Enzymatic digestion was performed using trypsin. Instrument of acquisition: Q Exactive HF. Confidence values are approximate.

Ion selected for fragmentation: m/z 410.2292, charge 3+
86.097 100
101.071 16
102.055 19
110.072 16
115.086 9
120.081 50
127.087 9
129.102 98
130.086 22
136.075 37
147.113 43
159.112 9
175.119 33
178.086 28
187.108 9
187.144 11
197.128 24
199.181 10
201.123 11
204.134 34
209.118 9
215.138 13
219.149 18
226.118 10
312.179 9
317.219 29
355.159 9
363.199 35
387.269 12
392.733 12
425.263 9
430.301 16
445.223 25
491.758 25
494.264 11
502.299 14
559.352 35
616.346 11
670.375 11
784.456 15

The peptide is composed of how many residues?
Its length is 11 residues.

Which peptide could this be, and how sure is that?
GC(cam)KVPQEILGK 99%

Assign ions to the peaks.
86.097,immonium L/I
101.071,immonium Q
102.055,immonium E
129.102,y(1)-H2O
130.086,y(1)-NH3
147.113,y(1)
159.112,y(3)++
187.108,y(2)-NH3
204.134,y(2)
317.219,y(3)
355.159,PQE internal
392.733,y(7)++
430.301,y(4)
445.223,b(4)
559.352,y(5)
670.375,y(6)-NH3
784.456,y(7)

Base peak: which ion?
The peak at m/z 86.097 is the ion immonium L/I, which here means the immonium ion of leucine or isoleucine.

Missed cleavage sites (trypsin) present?
Missed sites: 1, after K3.

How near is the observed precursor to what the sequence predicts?
The mass error is +1.0 ppm, as the calculated m/z is 410.2288.